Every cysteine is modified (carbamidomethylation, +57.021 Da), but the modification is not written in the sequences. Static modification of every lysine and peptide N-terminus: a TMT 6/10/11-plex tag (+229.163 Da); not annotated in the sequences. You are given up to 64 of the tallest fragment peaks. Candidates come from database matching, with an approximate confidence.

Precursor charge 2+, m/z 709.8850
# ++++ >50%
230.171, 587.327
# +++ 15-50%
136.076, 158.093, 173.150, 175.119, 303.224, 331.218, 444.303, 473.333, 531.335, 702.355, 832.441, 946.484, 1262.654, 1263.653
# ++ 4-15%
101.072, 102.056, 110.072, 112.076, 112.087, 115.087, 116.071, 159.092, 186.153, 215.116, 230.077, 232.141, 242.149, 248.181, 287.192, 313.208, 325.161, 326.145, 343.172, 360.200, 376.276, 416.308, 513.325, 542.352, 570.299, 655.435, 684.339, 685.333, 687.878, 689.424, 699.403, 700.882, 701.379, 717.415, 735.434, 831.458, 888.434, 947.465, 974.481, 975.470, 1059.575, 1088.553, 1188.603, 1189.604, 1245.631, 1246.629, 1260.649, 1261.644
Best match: TISWN(deam)NLQGR, 0.99
PTMs: deamidation on N5 | Backbone bonds with an ion: 9 of 9 | Measured neutral mass: 1417.755 Da | Order taken from the database: none
Assignments: 101.07 [imm(Q)], 112.09 [imm(R-NH3)], 158.09 [y1-NH3], 159.09 [imm(W)], 175.12 [y1], 215.12 [y2-NH3], 230.08 [int(N(deam)N)], 230.17 [intact tag], 232.14 [y2], 242.15 [int(LQ)], 303.22 [a1], 331.22 [b1], 343.17 [y3-NH3], 360.20 [y3], 416.31 [a2], 444.30 [b2], 513.33 [b3-H2O], 531.34 [b3], 570.30 [y5-NH3], 587.33 [y5], 685.33 [y6-NH3], 689.42 [a4], 699.40 [b4-H2O], 700.88 [p-H2O++], 701.38 [p-H2O++ M+1], 702.36 [y6], 717.42 [b4], 832.44 [b5], 888.43 [y7], 946.48 [b6], 975.47 [y8], 1059.58 [b7], 1088.55 [y9]

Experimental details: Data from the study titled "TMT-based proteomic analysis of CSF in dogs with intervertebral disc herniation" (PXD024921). The sample comes from Canis lupus familiaris. The sample: material: cerebrospinal fluid; multiplexed groups: intervertebral disc herniation and healthy control, with pooled internal standard. The proteins were cleaved with trypsin. Instrument: Q Exactive Plus.